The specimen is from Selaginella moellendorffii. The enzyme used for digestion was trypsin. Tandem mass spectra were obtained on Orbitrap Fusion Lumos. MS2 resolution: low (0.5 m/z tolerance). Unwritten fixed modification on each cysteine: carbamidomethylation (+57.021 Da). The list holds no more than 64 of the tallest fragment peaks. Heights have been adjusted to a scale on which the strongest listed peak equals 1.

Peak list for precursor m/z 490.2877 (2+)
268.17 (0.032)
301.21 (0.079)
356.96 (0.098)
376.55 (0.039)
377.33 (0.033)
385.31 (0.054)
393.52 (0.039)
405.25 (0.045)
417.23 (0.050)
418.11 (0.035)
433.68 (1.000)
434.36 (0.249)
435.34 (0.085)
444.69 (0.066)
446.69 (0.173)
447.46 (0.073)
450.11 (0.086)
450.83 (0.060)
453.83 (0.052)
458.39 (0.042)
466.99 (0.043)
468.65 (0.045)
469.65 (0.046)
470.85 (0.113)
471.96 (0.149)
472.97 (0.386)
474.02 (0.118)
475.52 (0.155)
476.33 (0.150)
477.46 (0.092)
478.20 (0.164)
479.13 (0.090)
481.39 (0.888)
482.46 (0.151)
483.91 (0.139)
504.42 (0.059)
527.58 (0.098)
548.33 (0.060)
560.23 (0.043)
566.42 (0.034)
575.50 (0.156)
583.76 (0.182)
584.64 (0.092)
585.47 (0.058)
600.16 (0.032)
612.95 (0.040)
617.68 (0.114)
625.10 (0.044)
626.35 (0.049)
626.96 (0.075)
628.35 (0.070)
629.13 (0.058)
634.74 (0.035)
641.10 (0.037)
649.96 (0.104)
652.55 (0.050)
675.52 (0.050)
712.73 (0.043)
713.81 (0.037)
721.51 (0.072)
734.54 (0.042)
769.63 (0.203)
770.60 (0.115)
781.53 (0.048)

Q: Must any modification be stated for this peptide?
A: No, none to report.

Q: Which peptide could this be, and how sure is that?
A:
1. LPGHVLSTR - 99%

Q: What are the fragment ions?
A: b3 = 268.17; y6^2 = 356.96; b4 = 405.25; y8^2 = 433.68; y4-18 = 458.39; precursor-18^2 = 481.39; b5 = 504.42; y5 = 575.50; b6 = 617.68; y7 = 769.63; y7 13C = 770.60

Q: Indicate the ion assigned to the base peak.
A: Identity of m/z 433.68: y8^2 - the last 8 residues (PGHVLSTR), charge 2+.

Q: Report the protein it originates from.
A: Chalcone isomerase domain-containing protein (SELMODRAFT_428339, D8T2I6), residues 186 to 194.

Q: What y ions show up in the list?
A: y5, y6, y7 and y8.